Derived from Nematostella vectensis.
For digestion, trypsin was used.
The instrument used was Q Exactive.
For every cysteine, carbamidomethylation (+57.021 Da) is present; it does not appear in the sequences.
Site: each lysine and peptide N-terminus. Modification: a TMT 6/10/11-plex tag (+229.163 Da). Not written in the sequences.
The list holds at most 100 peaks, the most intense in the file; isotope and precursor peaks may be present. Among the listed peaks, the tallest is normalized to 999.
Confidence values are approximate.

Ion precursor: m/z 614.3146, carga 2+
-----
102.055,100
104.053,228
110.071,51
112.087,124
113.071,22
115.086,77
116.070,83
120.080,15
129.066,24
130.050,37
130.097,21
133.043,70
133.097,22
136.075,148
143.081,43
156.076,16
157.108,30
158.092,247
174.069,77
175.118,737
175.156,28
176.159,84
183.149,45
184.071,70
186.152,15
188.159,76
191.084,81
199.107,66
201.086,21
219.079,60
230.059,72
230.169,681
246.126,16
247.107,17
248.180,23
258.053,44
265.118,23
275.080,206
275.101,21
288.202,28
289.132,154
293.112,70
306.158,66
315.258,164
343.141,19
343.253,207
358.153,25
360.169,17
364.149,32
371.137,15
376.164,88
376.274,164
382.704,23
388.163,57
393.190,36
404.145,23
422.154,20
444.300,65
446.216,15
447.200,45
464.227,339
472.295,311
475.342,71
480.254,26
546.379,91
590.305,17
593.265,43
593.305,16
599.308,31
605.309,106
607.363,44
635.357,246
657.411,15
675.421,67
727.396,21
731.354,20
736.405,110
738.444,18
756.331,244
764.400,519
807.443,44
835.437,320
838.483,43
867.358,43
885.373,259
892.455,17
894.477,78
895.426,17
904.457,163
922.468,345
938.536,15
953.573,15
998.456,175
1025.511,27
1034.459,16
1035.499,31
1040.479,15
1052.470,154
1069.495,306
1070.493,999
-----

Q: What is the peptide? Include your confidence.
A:
1. LEYEASMR, firm, 99%

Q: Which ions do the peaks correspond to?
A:
* 175.118 = y1+
* 306.158 = y2+
* 393.190 = y3+
* 464.227 = y4+
* 593.265 = y5+
* 756.331 = y6+
* 885.373 = y7+
* 343.253 = b1+
* 472.295 = b2+
* 635.357 = b3+
* 764.400 = b4+
* 835.437 = b5+
* 922.468 = b6+
* 157.108 = y1-H2O+
* 158.092 = y1-NH3+
* 289.132 = y2-NH3+
* 376.164 = y3-NH3+
* 446.216 = y4-H2O+
* 447.200 = y4-NH3+
* 867.358 = y7-H2O+
* 904.457 = b6-H2O+
* 1035.499 = b7-H2O+
* 315.258 = a1+
* 444.300 = a2+
* 607.363 = a3+
* 736.405 = a4+
* 807.443 = a5+
* 894.477 = a6+
* 605.309 = precursor-H2O++
* 191.084 = int. SM-CO
* 201.086 = int. EA
* 219.079 = int. SM
* 265.118 = int. EY-CO
* 275.101 = int. EY-H2O
* 293.112 = int. EY
* 364.149 = int. YEA
* 404.145 = int. EYE-H2O
* 422.154 = int. EYE
* 102.055 = imm E
* 104.053 = imm M
* 112.087 = imm R-NH3
* 136.075 = imm Y
* 230.169 = whole tag

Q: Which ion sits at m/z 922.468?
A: The ion at m/z 922.468 is b6+, corresponding to the first 6 residues (LEYEAS), charge 1+.

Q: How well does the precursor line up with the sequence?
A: Calculation gives m/z 614.3157, hence an error of -1.8 ppm.

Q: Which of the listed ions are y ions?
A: y1, y2, y3, y4, y5, y6 and y7.

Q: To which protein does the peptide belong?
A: VWFA domain-containing protein (NEMVEDRAFT_v1g238863, A7RK44), residues 181 to 188.